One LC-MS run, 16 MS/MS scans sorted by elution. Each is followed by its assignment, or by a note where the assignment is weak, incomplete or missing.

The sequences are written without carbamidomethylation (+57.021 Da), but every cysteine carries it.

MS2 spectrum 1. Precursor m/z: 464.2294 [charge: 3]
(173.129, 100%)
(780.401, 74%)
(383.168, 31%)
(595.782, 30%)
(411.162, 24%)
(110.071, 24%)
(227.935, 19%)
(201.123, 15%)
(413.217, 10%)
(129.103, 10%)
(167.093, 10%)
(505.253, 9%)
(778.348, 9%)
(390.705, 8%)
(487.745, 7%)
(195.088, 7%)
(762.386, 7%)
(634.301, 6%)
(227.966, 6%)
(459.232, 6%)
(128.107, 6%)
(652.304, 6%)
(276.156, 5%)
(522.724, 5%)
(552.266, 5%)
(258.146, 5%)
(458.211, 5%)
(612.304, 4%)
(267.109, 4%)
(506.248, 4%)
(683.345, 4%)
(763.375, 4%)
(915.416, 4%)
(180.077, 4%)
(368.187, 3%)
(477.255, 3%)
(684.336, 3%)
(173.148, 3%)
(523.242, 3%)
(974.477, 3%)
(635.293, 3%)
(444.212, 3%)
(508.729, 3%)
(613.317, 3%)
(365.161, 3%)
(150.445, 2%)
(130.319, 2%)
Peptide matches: {"SLSEGHPAAQHEK": 0.99}
PTMs: none
Formula: C58H91N19O21
Calculated monoisotopic mass: 1389.6637 Da
Backbone bonds with an ion: 9 of 12
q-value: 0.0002
Measured neutral mass: 1389.666 Da
Order not fixed by the main ion series: S1-L2, A9-Q10, E12-K13
Annotated peaks:
276.156 → y2
413.217 → y3
612.304 → y5
683.345 → y6
780.401 → y7
390.705 → y7^2
459.232 → y8^2
974.477 → y9
487.745 → y9^2
552.266 → y10^2
595.782 → y11^2
201.123 → b2
129.103 → y1-18
258.146 → y2-18
762.386 → y7-18
763.375 → y7-17
173.129 → a2
167.093 → int GH-28
195.088 → int GH
267.109 → int HE
411.162 → int SEGH
505.253 → int PAAQH
110.071 → imm H

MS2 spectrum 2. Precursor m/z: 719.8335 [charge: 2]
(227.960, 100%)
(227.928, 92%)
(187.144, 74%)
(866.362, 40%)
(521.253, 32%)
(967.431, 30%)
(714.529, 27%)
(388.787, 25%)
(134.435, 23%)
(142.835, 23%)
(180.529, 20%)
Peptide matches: {"TLEGATSEEGTESK": 0.60}
Measured neutral mass: 1437.652 Da
Annotated peaks:
521.253 → y5
866.362 → y8
967.431 → y9
187.144 → a2

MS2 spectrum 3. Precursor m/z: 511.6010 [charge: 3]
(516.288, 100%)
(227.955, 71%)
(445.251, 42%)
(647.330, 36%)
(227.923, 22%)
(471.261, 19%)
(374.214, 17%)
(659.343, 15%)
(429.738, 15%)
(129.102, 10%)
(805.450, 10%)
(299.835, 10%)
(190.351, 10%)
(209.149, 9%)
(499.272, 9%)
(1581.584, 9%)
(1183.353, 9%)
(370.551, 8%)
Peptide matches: {"NTKKEGDLMAAQAR": 0.90}
PTMs: none
Formula: C62H109N21O22S
Calculated monoisotopic mass: 1531.7777 Da
Backbone bonds with an ion: 4 of 13
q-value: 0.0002
Measured neutral mass: 1531.781 Da
Order not fixed by the main ion series: N1-L8, Q12-R14
Annotated peaks:
374.214 → y3
445.251 → y4
516.288 → y5
647.330 → y6

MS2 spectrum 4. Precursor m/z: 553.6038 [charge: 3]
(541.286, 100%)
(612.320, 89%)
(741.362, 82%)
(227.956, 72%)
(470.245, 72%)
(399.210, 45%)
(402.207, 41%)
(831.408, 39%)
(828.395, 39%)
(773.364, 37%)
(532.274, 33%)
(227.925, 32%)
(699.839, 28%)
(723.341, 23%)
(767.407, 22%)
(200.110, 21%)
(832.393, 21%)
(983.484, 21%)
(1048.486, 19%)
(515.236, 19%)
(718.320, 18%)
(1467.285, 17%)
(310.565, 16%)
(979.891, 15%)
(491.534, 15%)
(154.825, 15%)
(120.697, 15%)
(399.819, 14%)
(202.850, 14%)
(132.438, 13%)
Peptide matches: {"IM[+15.9949]ERDGLSEAAAHSR": 0.99}
PTMs: oxidation on M2
Formula: C66H111N23O25S
Calculated monoisotopic mass: 1657.7842 Da
Backbone bonds with an ion: 9 of 14
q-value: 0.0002
Measured neutral mass: 1657.790 Da
Order not fixed by the main ion series: E3-G6, H13-R15
Annotated peaks:
399.210 → y3
200.110 → y3^2
470.245 → y4
541.286 → y5
612.320 → y6
741.362 → y7
828.395 → y8
699.839 → y13^2
773.364 → y14^2
718.320 → b6
831.408 → b7
723.341 → y7-18
767.407 → b7-64
983.484 → b9-64
515.236 → b9-18^2

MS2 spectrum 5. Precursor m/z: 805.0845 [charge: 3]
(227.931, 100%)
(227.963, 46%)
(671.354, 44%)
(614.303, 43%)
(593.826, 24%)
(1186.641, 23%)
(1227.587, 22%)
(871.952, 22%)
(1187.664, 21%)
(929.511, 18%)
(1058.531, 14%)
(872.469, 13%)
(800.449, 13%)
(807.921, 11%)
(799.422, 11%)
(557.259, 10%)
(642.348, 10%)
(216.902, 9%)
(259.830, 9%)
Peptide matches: {"LSIRKESDEKPESDKPGDNIR": 0.90}
PTMs: none
Formula: C100H169N31O38
Calculated monoisotopic mass: 2412.2245 Da
Backbone bonds with an ion: 5 of 20
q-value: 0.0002
Measured neutral mass: 2412.232 Da
Order not fixed by the main ion series: L1-D8, E12-K15, P16-R21
Annotated peaks:
671.354 → y6
1227.587 → y11
614.303 → y11^2
929.511 → b8
1058.531 → b9
1186.641 → b10
593.826 → b10^2
642.348 → b11^2
871.952 → b15^2
557.259 → y5-17
799.422 → precursor-17^3

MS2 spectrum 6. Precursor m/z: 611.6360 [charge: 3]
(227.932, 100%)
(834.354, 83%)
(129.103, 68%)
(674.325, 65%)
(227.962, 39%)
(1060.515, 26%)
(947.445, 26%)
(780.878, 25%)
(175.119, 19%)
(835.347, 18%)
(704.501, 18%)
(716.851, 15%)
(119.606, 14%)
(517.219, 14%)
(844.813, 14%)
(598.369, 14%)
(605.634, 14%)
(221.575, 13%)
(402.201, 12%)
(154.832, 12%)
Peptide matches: {"SGKEDGAKLLCGGGAAADR": 0.90}
PTMs: only the fixed ones
Formula: C73H125N25O28S
Calculated monoisotopic mass: 1831.8847 Da
Backbone bonds with an ion: 8 of 18
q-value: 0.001
Measured neutral mass: 1831.886 Da
Order not fixed by the main ion series: S1-K3, G6-K8, G12-D18
Annotated peaks:
175.119 → y1
674.325 → y8
834.354 → y9
947.445 → y10
1060.515 → y11
780.878 → y16^2
402.201 → b4
517.219 → b5
605.634 → precursor-18^3

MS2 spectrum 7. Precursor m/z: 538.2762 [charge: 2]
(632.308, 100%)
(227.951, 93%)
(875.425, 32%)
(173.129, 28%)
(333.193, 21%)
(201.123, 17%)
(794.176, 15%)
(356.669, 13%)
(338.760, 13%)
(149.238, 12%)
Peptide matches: {"VTSGVPSDWK": 0.90}
PTMs: none
Formula: C48H74N12O16
Calculated monoisotopic mass: 1074.5346 Da
Backbone bonds with an ion: 3 of 9
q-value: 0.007
Measured neutral mass: 1074.538 Da
Order not fixed by the main ion series: V1-T2, S3-V5, P6-D8, W9-K10
Annotated peaks:
333.193 → y2
632.308 → y5
875.425 → y8
201.123 → b2
173.129 → a2

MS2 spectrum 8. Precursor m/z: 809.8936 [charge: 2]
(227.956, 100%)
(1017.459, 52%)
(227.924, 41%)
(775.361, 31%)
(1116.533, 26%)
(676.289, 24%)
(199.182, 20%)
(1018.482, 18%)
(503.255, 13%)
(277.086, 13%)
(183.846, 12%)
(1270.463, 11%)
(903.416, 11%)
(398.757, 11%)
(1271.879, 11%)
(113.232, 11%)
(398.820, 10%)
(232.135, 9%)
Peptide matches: {"ILEM[+15.9949]VNQVQDEER": 0.90}
PTMs: oxidation on M4
Formula: C66H111N19O26S
Calculated monoisotopic mass: 1617.7668 Da
Backbone bonds with an ion: 5 of 12
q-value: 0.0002
Measured neutral mass: 1617.773 Da
Order not fixed by the main ion series: I1-M4, Q9-R13
Annotated peaks:
676.289 → y5
775.361 → y6
903.416 → y7
1017.459 → y8
1116.533 → y9
503.255 → b4
199.182 → a2
277.086 → int EM[+15.9949]

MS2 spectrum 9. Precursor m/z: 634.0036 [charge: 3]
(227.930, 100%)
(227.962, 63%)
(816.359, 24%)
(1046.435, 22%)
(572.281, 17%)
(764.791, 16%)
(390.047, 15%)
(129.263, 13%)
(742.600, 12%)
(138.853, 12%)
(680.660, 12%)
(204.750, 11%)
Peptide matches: {"FRPVLKLTEDEEGNPR": 0.60}
Measured neutral mass: 1898.989 Da
Annotated peaks:
572.281 → y5
816.359 → y7
1046.435 → y9

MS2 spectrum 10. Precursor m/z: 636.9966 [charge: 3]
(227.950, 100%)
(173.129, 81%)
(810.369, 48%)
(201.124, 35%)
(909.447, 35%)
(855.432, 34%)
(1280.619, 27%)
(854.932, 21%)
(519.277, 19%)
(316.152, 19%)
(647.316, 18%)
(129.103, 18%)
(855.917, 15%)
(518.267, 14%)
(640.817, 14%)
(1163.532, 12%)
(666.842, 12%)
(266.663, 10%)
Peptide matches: {"TVSDLIDQKVYEAQGSR": 0.90}
PTMs: none
Formula: C81H133N23O30
Calculated monoisotopic mass: 1907.9589 Da
Backbone bonds with an ion: 7 of 16
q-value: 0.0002
Measured neutral mass: 1907.968 Da
Order not fixed by the main ion series: T1-V2, S3-I6, D7-Q8, A13-R17
Annotated peaks:
518.267 → y5
647.316 → y6
810.369 → y7
909.447 → y8
519.277 → y9^2
1280.619 → y11
640.817 → y11^2
854.932 → y15^2
201.124 → b2
173.129 → a2
316.152 → int SDL
855.432 → y15^2 iso1

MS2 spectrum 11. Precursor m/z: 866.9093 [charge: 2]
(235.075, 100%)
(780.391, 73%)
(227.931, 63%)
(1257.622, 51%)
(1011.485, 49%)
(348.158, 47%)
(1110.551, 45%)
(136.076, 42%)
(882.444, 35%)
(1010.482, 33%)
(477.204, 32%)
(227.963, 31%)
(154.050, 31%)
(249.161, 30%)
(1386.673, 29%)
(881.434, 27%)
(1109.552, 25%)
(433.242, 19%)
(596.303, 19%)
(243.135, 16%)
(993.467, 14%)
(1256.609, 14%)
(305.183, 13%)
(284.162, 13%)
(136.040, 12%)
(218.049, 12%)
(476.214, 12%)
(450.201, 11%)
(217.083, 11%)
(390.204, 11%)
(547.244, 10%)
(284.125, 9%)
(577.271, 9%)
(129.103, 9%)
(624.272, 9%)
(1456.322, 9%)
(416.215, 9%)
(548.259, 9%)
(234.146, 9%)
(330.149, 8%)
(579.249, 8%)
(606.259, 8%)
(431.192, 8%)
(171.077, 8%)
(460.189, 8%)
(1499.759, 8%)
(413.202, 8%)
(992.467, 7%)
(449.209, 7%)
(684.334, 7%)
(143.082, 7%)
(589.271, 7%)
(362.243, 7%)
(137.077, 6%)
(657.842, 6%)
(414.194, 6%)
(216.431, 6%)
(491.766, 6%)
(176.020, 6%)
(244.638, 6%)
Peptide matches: {"SM[+15.9949]LEFVETPSYQASK": 0.99}
PTMs: oxidation on M2
Formula: C76H117N17O27S
Calculated monoisotopic mass: 1731.8026 Da
Backbone bonds with an ion: 11 of 14
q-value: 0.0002
Measured neutral mass: 1731.804 Da
Order not fixed by the main ion series: S1-M2, P9-S10, S14-K15
Annotated peaks:
234.146 → y2
305.183 → y3
433.242 → y4
596.303 → y5
780.391 → y7
881.434 → y8
1010.482 → y9
1109.552 → y10
1256.609 → y11
235.075 → b2
348.158 → b3
477.204 → b4
624.272 → b5
129.103 → y1-18
416.215 → y4-17
992.467 → y9-18
684.334 → y12-18^2
171.077 → b2-64
284.162 → b3-64
330.149 → b3-18
413.202 → b4-64
606.259 → b5-18
449.209 → a4
243.135 → int LE
390.204 → int LEF
450.201 → int SYQA
476.214 → int PSYQ
136.076 → imm Y

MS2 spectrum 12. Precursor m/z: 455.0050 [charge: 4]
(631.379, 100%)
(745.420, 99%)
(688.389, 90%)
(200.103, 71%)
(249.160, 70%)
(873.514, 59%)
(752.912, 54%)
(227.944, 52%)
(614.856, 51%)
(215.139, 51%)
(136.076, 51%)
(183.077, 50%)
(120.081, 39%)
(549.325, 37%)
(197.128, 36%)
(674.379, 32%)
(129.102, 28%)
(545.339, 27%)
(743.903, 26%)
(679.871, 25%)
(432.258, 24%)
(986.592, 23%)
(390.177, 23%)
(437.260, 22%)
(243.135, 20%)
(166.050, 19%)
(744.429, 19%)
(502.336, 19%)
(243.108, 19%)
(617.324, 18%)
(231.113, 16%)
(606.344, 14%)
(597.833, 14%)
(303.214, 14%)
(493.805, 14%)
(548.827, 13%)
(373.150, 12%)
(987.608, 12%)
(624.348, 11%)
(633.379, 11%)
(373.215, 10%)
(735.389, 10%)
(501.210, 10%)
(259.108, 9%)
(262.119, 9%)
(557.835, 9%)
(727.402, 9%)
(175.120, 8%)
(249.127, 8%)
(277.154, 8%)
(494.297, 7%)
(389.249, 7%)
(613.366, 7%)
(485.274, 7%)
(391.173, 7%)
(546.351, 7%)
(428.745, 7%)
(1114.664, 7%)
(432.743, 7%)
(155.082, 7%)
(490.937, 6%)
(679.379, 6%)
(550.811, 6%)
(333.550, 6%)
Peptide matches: {"AQLEFNQIKAEIERK": 0.99}
PTMs: none
Formula: C80H133N23O25
Calculated monoisotopic mass: 1815.9843 Da
Backbone bonds with an ion: 12 of 14
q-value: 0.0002
Measured neutral mass: 1815.991 Da
Order not fixed by the main ion series: A1-Q2, R14-K15
Annotated peaks:
303.214 → y2
432.258 → y3
545.339 → y4
674.379 → y5
745.420 → y6
373.215 → y6^2
873.514 → y7
437.260 → y7^2
986.592 → y8
493.805 → y8^2
1114.664 → y9
557.835 → y9^2
614.856 → y10^2
688.389 → y11^2
752.912 → y12^2
200.103 → b2
129.102 → y1-18
727.402 → y6-18
428.745 → y7-17^2
548.827 → y9-18^2
549.325 → y9-17^2
606.344 → y10-17^2
679.379 → y11-18^2
679.871 → y11-17^2
743.903 → y12-18^2
183.077 → b2-17
215.139 → int LE-28
243.108 → int NQ
243.135 → int LE
262.119 → int FN
390.177 → int FNQ
120.081 → imm F

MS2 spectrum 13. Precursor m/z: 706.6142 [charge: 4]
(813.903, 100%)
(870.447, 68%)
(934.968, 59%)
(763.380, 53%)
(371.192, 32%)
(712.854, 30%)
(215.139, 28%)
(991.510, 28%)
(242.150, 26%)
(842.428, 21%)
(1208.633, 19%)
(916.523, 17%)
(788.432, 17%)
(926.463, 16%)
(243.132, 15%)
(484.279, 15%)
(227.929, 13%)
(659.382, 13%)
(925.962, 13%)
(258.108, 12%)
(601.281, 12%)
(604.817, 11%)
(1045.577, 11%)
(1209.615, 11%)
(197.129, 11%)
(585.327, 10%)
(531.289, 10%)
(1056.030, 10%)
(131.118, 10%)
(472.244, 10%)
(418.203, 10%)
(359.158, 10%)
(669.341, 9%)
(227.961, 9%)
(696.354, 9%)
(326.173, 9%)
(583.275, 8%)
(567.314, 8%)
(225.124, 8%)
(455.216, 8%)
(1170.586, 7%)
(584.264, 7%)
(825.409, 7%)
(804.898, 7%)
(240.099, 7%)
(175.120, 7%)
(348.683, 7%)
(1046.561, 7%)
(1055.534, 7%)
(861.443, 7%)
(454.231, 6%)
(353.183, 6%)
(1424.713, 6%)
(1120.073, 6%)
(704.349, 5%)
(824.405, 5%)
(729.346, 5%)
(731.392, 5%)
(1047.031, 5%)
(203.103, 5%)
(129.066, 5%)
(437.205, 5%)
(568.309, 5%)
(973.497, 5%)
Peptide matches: {"IQEITEQLEITTSEYEKEKLNER": 0.99}
PTMs: none
Formula: C121H199N31O46
Calculated monoisotopic mass: 2822.4185 Da
Backbone bonds with an ion: 20 of 22
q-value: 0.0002
Measured neutral mass: 2822.428 Da
Order not fixed by the main ion series: I1-Q2, N21-E22
Annotated peaks:
175.120 → y1
418.203 → y3
531.289 → y4
659.382 → y5
788.432 → y6
916.523 → y7
1045.577 → y8
1208.633 → y9
604.817 → y9^2
669.341 → y10^2
1424.713 → y11
712.854 → y11^2
763.380 → y12^2
813.903 → y13^2
870.447 → y14^2
934.968 → y15^2
991.510 → y16^2
1055.534 → y17^2
1120.073 → y18^2
1170.586 → y19^2
861.443 → y21^3
242.150 → b2
371.192 → b3
484.279 → b4
585.327 → b5
842.428 → b7
704.349 → y11-17^2
804.898 → y13-18^2
925.962 → y15-18^2
926.463 → y15-17^2
1047.031 → y17-17^2
225.124 → b2-17
353.183 → b3-18
567.314 → b5-18
696.354 → b6-18
824.405 → b7-18
825.409 → b7-17
197.129 → int IT-18
203.103 → int TT
215.139 → int IT
240.099 → int QE-18
243.132 → int EI
258.108 → int QE
359.158 → int TEQ
472.244 → int QEIT
1056.030 → y17^2 iso1

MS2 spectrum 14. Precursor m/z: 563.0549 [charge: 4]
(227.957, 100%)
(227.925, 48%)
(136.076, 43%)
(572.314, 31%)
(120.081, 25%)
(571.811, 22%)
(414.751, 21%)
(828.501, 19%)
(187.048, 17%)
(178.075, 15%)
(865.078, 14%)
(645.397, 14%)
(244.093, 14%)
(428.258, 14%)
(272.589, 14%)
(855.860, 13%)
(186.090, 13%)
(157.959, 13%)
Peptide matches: {"LLSNLFANYAGADAPVDKGKGK": 0.60}
Measured neutral mass: 2248.190 Da
Annotated peaks:
828.501 → y8
414.751 → y8^2
571.811 → y12^2
428.258 → b4
244.093 → int GAD
120.081 → imm F
136.076 → imm Y
572.314 → y12^2 iso1

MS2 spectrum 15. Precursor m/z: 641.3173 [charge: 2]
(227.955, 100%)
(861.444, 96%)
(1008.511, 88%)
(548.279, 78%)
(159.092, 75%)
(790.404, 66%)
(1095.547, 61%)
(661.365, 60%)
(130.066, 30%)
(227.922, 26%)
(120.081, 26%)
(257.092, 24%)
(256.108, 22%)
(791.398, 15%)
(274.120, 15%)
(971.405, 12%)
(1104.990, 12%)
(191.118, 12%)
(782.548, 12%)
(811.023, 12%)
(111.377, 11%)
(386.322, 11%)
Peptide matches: {"WSFAELGTQSR": 0.99}
PTMs: none
Formula: C57H84N16O18
Calculated monoisotopic mass: 1280.6149 Da
Backbone bonds with an ion: 6 of 10
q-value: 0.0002
Measured neutral mass: 1280.620 Da
Order not fixed by the main ion series: G7-R11
Annotated peaks:
548.279 → y5
661.365 → y6
790.404 → y7
861.444 → y8
1008.511 → y9
1095.547 → y10
274.120 → b2
256.108 → b2-18
120.081 → imm F
159.092 → imm W

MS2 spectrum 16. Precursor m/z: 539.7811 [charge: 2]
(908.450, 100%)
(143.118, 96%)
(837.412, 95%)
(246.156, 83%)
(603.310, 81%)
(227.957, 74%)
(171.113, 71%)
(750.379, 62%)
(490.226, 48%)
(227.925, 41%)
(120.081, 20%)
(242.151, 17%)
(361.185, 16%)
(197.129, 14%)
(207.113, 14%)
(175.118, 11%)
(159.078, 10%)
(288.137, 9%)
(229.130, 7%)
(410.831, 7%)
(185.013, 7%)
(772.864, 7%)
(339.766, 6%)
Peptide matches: {"GLASFLEDAR": 0.99}
PTMs: none
Formula: C47H75N13O16
Calculated monoisotopic mass: 1077.5455 Da
Backbone bonds with an ion: 8 of 9
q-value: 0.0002
Measured neutral mass: 1077.548 Da
Order not fixed by the main ion series: G1-L2
Annotated peaks:
175.118 → y1
246.156 → y2
361.185 → y3
490.226 → y4
603.310 → y5
750.379 → y6
837.412 → y7
908.450 → y8
171.113 → b2
242.151 → b3
229.130 → y2-17
143.118 → a2
159.078 → int AS
120.081 → imm F

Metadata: Species in the dataset: Mus musculus and Heterocephalus glaber. Sample details: extract: in-gel tryptic digest. Digested with trypsin. Instrument used: Orbitrap Exploris 480. Fragmentation used: HCD.